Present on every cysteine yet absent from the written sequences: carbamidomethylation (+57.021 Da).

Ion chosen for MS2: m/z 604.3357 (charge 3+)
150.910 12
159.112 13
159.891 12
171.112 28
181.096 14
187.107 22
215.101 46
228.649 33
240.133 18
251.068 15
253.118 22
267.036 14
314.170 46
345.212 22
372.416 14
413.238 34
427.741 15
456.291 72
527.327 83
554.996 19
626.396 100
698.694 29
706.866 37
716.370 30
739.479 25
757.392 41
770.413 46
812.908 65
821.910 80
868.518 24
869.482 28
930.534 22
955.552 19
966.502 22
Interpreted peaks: y(4) 456.291; y(4)^2 228.649; y(5) 527.327; y(6) 626.396; y(7) 739.479; y(8) 868.518; b(2) 215.101; b(3) 314.170; b(4) 413.238; a(2) 187.107; internal VA 171.112
First choice: DVVVVSASGEEIVAPIAR
P(correct): 0.90
Not ruled out: nothing close
Theoretical neutral mass: 1809.9836 Da
Intensity explained: 46%
Bond coverage: 8 of 17
Stretches of unproven order: D1-V2, V5-E10, P15-R18

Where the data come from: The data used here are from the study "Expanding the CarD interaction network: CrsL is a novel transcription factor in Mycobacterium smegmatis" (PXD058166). Species of origin: Mycolicibacterium smegmatis. Experimental condition: material: cells; genotype: ApeB-FLAG; treatment: anhydrotetracycline induction; dose: 10 ng/mL anhydrotetracycline; time: stationary phase (24 h); medium: Middlebrook 7H9 with 0.2% glycerol and 0.05% Tween 80; extract: anti-FLAG immunoprecipitation eluate. For digestion, trypsin was used. The instrument was Orbitrap Fusion Lumos, and the fragmentation method was HCD.